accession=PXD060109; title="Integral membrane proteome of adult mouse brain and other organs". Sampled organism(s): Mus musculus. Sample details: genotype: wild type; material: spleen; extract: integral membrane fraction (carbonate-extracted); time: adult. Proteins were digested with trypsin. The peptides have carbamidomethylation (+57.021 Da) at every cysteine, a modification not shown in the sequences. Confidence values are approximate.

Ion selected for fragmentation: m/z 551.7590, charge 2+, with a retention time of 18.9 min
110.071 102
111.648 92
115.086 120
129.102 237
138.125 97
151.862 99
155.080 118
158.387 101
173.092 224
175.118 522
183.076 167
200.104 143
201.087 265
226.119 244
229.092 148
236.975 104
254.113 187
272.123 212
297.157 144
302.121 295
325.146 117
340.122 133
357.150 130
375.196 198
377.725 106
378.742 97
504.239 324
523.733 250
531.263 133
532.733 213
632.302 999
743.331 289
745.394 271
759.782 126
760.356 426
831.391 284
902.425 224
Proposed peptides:
1. EAAAQQEAER (confidence 99%)
Modified residues: none; Monoisotopic mass: 1101.5051 Da; Backbone bonds with an ion: 7 of 9
Matched peaks:
110.071 102 ?
111.648 92 ?
115.086 120 ?
129.102 237 ?
138.125 97 ?
151.862 99 ?
155.080 118 ?
158.387 101 ?
173.092 224 a2
175.118 522 y1
183.076 167 b2-H2O
200.104 143 int AQ
201.087 265 b2
226.119 244 ?
229.092 148 ?
236.975 104 ?
254.113 187 b3-H2O
272.123 212 b3
297.157 144 ?
302.121 295 ?
325.146 117 b4-H2O
340.122 133 ?
357.150 130 ?
375.196 198 y3
377.725 106 ?
378.742 97 ?
504.239 324 y4
523.733 250 ?
531.263 133 ?
532.733 213 ?
632.302 999 y5
743.331 289 y6-NH3
745.394 271 ?
759.782 126 ?
760.356 426 y6
831.391 284 y7
902.425 224 y8